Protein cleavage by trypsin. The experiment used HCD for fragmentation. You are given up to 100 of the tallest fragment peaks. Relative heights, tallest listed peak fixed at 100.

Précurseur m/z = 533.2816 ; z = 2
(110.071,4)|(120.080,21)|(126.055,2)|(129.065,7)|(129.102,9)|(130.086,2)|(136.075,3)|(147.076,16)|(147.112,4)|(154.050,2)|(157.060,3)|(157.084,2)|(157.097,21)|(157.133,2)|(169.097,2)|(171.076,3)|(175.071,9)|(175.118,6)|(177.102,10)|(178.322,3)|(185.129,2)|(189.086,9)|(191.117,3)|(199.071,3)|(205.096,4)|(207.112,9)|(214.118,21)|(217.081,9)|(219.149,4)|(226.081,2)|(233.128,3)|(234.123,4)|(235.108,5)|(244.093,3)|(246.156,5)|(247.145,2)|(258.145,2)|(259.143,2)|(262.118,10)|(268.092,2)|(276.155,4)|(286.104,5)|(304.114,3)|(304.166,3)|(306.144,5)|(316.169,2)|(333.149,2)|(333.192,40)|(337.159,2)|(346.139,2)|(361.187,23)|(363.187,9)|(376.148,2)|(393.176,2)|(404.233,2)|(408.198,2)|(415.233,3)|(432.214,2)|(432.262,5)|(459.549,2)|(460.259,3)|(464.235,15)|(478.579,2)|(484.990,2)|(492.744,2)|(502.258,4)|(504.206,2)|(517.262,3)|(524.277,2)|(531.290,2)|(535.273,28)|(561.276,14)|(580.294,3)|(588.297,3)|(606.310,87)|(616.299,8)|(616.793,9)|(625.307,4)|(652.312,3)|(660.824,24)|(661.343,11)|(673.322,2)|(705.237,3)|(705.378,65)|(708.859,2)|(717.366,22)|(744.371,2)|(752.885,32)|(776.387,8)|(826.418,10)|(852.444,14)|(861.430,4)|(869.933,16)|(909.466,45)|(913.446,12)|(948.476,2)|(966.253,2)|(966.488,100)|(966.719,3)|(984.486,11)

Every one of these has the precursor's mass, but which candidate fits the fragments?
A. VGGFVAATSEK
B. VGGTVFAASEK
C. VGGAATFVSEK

A - VGGFVAATSEK. For the b and y ions, the match counts are 15 for A, 8 for B and 8 for C.

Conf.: very strong, 99%
Ion assignments:
966.488	y10
606.310	y6
705.378	y7
909.466	y9
333.192	a4
535.273	y5
361.187	b4
120.080	imm(F)
157.097	b2
214.118	b3
464.235	y4
852.444	y8
262.118	int. GGF
177.102	int. GF-CO
363.187	y3
217.081	int. SE
129.102	a2
189.086	int. TS
432.262	a5
205.096	int. GF
147.112	y1
219.149	int. FV-CO
276.155	y2
460.259	b5
304.166	int. GFV
199.071	int. SE-H2O
588.297	y6-H2O
171.076	int. TS-H2O
517.262	y5-H2O
524.277	parent-H2O++
948.476	y10-H2O
247.145	int. FV
531.290	b6
258.145	y2-H2O
130.086	y1-NH3